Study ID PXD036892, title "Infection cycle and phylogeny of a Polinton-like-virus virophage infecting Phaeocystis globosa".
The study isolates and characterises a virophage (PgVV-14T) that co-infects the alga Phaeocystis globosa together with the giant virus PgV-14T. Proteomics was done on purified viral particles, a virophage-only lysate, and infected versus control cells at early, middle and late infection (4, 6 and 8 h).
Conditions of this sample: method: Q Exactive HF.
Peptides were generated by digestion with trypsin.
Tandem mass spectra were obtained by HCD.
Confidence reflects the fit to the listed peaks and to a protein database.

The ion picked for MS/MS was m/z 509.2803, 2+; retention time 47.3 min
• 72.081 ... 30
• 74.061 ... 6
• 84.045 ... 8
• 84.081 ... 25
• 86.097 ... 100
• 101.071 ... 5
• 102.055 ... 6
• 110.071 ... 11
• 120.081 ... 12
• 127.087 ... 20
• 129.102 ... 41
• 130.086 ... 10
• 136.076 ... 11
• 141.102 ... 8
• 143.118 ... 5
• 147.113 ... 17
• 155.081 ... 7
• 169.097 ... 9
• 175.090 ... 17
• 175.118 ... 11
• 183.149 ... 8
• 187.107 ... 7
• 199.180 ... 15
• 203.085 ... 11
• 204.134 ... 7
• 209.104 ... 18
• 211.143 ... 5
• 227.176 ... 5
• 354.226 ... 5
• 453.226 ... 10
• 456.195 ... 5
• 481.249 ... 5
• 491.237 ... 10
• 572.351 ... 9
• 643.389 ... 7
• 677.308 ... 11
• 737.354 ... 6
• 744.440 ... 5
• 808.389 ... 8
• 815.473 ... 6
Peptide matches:
1. AMATAGINIR, 99%
Modified residues: none
Formula: C42H76N14O13S
Mass error: +2.3 ppm
Bond coverage: 5 of 9
Marked peaks:
immonium T	74.061
immonium L/I	86.097
a2+	175.090
y1+	175.118
b2+	203.085
y5+	572.351
y6+	643.389
y7+	744.440
y8+	815.473